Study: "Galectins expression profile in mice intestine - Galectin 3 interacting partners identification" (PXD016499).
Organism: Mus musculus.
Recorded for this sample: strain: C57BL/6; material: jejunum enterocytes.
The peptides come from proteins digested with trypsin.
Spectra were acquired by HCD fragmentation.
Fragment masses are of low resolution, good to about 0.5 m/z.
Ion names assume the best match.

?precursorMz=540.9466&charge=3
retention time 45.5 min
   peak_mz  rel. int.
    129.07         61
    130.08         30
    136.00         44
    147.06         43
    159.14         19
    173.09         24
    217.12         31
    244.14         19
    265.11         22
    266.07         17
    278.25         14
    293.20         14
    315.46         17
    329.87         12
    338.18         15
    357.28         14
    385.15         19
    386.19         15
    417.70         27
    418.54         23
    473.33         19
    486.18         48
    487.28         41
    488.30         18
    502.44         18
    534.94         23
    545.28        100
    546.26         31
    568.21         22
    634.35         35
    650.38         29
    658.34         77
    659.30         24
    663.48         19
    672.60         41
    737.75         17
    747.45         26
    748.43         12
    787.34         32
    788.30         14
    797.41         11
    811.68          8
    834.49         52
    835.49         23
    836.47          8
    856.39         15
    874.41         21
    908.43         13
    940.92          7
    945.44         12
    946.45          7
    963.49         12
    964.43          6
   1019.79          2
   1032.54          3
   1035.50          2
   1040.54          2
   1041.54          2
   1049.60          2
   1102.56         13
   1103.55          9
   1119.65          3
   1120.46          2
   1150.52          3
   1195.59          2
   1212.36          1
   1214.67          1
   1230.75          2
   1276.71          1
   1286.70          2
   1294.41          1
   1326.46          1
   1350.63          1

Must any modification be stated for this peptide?
No, nothing to report.

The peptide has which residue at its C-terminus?
It is lysine (K).

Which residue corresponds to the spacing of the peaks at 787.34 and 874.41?
Delta = 87.07; match: serine (S) (residue mass 87.03).

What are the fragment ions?
- 147.06: y1 +K
- 278.25: y2 +M
- 634.35: y5 +DKL
- 747.45: y6 +L
- 834.49: y7 +S
- 417.70: y7 2+
- 963.49: y8 +E
- 545.28: b5
- 658.34: b6 +L
- 329.87: b6 2+
- 787.34: b7 +E
- 874.41: b8 +S
- 1102.56: b10 +LD
- 1230.75: b11 +K
- 672.60: b12 2+ +L
- 737.75: b13 2+ +M
- 129.07: y1-H2O
- 473.33: y8-H2O 2+
- 385.15: b7-H2O 2+
- 856.39: b8-H2O
- 663.48: b12-H2O 2+
- 244.14: a2
- 534.94: p-H2O 3+
- 546.26: b5 M+1
- 659.30: b6 M+1
- 748.43: y6 M+1
- 788.30: b7 M+1
- 835.49: y7 M+1
- 964.43: y8 M+1
- 1103.55: b10 M+1

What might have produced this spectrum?
DRGTDLESLDKLMK
Chance of being right: 0.99

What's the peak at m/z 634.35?
Assignment for m/z 634.35: y5, i.e. the last 5 residues (DKLMK), charge 1+.